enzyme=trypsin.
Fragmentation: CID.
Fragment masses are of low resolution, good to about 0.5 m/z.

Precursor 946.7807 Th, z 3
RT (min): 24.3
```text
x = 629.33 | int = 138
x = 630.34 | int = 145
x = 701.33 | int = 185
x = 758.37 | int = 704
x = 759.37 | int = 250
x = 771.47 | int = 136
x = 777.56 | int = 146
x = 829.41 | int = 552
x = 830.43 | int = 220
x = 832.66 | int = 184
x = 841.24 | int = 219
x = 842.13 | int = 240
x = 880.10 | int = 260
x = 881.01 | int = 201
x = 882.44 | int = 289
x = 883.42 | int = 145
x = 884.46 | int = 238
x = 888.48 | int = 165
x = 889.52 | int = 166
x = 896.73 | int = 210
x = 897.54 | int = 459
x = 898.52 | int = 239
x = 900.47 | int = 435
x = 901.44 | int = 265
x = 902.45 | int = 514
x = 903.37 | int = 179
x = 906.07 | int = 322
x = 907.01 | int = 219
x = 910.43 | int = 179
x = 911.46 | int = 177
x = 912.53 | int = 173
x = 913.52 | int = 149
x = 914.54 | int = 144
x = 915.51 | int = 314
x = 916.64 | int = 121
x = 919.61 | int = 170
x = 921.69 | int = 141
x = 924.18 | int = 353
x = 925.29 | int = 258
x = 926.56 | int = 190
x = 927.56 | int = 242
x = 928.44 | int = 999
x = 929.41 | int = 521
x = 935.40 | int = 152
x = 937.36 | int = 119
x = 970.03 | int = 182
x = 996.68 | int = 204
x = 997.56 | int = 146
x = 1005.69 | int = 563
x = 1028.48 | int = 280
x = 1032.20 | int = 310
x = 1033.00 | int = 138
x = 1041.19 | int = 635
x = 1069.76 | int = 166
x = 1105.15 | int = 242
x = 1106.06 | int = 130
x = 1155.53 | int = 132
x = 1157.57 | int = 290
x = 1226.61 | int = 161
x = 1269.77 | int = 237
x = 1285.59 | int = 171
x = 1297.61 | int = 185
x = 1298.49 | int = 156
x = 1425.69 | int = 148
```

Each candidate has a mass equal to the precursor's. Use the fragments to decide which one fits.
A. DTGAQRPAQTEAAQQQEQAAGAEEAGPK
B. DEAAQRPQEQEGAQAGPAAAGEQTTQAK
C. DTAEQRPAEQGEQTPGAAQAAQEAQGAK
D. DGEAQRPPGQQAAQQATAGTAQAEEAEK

Selected: A, DTGAQRPAQTEAAQQQEQAAGAEEAGPK.

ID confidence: near certain
Ions assigned: 630.34 (y6); 701.33 (y7); 758.37 (y8); 829.41 (y9); 900.47 (y10); 1028.48 (y11); 1157.57 (y12); 1285.59 (y13); 771.47 (y15²⁺); 629.33 (b6); 1155.53 (b11); 1226.61 (b12); 1297.61 (b13); 1425.69 (b14); 777.56 (b15²⁺); 906.07 (b17²⁺); 970.03 (b18²⁺); 1005.69 (b19²⁺); 1041.19 (b20²⁺); 1069.76 (b21²⁺); 1105.15 (b22²⁺); 1269.77 (b25²⁺); 882.44 (y10-H2O); 1032.20 (b20-H2O²⁺); 759.37 (y8 iso1); 830.43 (y9 iso1); 901.44 (y10 iso1); 1298.49 (b13 iso1)